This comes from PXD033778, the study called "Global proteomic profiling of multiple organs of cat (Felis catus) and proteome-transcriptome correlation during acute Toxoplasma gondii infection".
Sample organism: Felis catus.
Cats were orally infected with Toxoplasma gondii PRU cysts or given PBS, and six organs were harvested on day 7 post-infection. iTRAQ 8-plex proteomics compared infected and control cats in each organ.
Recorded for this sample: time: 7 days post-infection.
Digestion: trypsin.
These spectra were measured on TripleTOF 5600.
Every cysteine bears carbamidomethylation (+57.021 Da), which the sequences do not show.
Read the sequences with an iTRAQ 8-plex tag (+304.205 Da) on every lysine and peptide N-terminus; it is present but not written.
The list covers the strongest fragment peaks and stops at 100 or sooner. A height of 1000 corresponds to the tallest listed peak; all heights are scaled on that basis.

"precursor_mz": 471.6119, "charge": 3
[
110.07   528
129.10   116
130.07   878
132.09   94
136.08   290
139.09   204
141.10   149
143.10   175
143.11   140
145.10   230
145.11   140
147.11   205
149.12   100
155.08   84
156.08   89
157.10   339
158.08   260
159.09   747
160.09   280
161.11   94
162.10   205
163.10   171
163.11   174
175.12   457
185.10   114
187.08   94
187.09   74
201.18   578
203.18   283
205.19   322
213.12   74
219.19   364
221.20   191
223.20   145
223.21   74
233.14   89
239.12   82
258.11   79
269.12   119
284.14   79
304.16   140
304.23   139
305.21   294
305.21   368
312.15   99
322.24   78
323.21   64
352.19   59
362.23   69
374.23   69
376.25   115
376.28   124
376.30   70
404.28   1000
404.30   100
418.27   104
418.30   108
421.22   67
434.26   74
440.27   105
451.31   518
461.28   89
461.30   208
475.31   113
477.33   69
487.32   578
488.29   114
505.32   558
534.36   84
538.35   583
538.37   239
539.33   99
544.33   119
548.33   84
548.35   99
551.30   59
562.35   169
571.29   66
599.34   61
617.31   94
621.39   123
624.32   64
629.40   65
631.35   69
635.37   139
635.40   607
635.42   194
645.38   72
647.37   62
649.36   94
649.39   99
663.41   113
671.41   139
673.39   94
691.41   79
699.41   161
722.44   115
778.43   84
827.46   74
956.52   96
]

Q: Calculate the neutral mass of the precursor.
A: M = (m/z − 1.00728) × 3 = 1411.814 Da.

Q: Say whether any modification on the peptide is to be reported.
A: No modification to report.

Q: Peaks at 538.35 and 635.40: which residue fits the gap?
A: With a residue mass of 97.05, proline (P) matches the gap of 97.05.

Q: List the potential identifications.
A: VTWSPSK
Confidence in the match: 0.99

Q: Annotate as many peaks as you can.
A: [(451.31, "y(1)"), (538.35, "y(2)"), (635.40, "y(3)"), (722.44, "y(4)"), (404.28, "b(1)"), (505.32, "b(2)"), (691.41, "b(3)"), (778.43, "b(4)"), (487.32, "b(2)-H2O"), (673.39, "b(3)-H2O"), (376.28, "a(1)"), (477.33, "a(2)"), (663.41, "a(3)"), (159.09, "immonium W"), (305.21, "tag ion")]

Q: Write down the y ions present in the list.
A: y1, y2, y3 and y4.

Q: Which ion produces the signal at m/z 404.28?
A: The peak at m/z 404.28 is assigned to b(1), which represents the first residue (V), charge 1+.